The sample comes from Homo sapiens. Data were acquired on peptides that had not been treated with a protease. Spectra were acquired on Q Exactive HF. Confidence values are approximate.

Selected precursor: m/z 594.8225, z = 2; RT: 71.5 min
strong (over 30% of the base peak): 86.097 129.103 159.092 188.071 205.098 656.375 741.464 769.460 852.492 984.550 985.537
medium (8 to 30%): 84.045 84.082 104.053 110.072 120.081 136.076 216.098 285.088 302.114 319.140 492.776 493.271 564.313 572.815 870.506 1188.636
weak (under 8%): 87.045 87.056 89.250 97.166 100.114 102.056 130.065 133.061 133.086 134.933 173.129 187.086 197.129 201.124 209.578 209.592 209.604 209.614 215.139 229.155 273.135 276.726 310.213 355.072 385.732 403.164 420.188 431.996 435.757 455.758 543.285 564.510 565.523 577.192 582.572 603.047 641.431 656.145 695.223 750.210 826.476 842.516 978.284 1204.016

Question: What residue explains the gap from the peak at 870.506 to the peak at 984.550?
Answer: The gap amounts to 114.044; the matching residue is asparagine (N) at residue mass 114.043.

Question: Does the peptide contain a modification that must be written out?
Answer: No, none to report.

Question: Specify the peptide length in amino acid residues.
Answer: The peptide is 9 residues long.

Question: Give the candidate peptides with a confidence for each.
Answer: KREELITNW (confident, 99%)

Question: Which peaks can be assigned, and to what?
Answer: 84.045 [immonium E-H2O]; 84.082 [immonium K-NH3]; 86.097 [immonium L/I]; 87.056 [immonium N]; 102.056 [immonium E]; 159.092 [immonium W]; 187.086 [y1-H2O+]; 197.129 [int IT-H2O]; 205.098 [y1+]; 215.139 [int IT]; 216.098 [int TN]; 302.114 [y2-NH3+]; 319.140 [y2+]; 403.164 [y3-NH3+]; 420.188 [y3+]; 435.757 [b7++]; 492.776 [b8++]; 543.285 [b4+]; 656.375 [b5+]; 741.464 [a6+]; 769.460 [b6+]; 842.516 [a7+]; 852.492 [b7-H2O+]; 870.506 [b7+]; 984.550 [b8+]; 1188.636 [precursor+]

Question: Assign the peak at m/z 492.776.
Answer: Ion: b8++. m/z: 492.776. Corresponds to the first 8 residues (KREELITN), charge 2+.

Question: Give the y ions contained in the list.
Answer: y1, y2 and y3.

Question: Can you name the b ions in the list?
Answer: b4, b5, b6, b7 and b8.